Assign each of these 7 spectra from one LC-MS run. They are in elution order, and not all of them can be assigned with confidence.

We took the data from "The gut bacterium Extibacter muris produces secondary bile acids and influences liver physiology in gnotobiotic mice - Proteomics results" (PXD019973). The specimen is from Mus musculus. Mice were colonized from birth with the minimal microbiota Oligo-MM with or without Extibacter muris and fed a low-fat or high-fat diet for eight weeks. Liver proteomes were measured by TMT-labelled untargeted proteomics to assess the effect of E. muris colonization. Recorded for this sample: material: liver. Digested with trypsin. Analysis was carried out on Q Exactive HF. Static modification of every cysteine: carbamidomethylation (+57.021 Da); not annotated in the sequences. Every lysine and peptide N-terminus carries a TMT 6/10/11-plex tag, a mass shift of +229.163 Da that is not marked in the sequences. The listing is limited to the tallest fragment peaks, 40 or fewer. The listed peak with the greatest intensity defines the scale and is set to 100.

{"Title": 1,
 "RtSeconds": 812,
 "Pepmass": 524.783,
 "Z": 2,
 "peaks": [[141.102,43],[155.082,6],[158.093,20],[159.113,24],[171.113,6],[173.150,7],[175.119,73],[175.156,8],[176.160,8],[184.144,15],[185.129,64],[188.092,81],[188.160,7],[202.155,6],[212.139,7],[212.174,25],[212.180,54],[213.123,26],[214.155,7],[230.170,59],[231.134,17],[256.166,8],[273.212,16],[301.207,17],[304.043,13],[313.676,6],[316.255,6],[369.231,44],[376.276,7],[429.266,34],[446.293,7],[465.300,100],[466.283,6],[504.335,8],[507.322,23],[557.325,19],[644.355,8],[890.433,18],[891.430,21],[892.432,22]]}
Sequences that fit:
1. AQQSTER	0.60
2. something unlisted	0.40
Precursor neutral mass: 1047.551 Da
Ion assignments: y1-NH3+ 158.09, y1+ 175.12, tag ion 230.17, a1+ 273.21, b1+ 301.21, b2+ 429.27, b3+ 557.33, b4+ 644.36

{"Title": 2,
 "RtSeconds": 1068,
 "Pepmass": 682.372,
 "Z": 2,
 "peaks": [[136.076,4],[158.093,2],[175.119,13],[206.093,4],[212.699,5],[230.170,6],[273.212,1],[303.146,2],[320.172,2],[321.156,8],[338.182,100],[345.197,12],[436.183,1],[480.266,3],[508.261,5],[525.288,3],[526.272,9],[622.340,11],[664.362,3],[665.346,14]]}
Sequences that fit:
1. DQLEPTLYR	0.30
2. something unlisted	0.70
Precursor neutral mass: 1362.729 Da
Ion assignments: Y immonium 136.08, y1-NH3+ 158.09, y1+ 175.12, tag ion 230.17, y2-H2O+ 320.17, y2-NH3+ 321.16, y2+ 338.18, b1+ 345.20

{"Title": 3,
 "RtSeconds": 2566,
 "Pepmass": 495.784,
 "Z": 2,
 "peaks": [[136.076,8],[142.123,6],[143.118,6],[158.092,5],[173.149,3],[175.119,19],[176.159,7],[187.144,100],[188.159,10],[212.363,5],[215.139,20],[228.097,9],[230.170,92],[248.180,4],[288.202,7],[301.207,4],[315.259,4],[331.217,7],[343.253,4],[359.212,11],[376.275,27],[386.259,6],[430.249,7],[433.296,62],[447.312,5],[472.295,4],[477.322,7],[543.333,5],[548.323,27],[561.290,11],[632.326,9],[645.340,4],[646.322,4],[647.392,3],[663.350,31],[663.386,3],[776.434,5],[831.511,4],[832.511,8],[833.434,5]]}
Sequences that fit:
1. EAMAALR	0.75
2. something unlisted	0.25
Precursor neutral mass: 989.553 Da
Ion assignments: y1-NH3+ 158.09, y1+ 175.12, tag ion 230.17, y2+ 288.20, a1+ 331.22, b1+ 359.21, b2+ 430.25, b3+ 561.29, b4+ 632.33

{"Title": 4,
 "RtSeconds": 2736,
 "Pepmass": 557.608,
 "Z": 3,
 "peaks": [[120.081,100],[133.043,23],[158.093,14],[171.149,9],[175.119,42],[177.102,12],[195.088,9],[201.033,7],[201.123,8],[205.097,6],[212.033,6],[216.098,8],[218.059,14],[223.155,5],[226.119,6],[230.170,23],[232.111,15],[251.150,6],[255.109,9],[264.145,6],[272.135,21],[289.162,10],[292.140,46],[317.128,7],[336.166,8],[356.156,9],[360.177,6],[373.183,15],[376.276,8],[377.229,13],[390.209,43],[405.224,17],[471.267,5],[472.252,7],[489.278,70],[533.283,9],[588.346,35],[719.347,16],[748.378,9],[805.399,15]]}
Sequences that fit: unassigned
Precursor neutral mass: 1669.802 Da

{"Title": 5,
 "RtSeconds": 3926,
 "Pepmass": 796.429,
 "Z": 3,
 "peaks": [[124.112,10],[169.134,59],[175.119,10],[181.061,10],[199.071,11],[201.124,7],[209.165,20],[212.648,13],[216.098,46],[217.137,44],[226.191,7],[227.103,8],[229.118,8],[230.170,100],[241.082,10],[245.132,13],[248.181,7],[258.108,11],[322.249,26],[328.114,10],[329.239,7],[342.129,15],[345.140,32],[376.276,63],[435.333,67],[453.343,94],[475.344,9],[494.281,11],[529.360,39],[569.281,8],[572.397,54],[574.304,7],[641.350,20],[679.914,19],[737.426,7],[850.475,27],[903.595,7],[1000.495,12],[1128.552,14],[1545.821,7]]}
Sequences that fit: unassigned
Precursor neutral mass: 2386.265 Da

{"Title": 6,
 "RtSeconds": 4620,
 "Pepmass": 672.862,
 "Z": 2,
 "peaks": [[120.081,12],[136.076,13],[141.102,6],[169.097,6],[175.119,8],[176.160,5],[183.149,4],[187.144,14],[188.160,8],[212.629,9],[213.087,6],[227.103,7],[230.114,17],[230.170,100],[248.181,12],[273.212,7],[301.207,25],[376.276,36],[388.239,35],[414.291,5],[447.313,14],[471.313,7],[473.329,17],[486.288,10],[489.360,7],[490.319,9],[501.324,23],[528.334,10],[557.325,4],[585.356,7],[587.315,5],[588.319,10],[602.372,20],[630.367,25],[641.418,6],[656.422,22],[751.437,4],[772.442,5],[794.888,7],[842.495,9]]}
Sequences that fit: no reliable match
Precursor neutral mass: 1343.709 Da

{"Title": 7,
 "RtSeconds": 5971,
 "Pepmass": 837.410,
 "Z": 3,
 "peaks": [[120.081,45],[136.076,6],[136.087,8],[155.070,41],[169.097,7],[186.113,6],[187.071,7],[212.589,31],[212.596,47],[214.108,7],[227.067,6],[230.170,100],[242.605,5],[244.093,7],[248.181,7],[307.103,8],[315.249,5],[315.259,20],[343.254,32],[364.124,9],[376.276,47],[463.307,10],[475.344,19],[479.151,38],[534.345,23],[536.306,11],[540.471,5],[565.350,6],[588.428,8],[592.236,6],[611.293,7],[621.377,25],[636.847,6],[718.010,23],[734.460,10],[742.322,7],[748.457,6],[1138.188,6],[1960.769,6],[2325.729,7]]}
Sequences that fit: none found
Precursor neutral mass: 2509.208 Da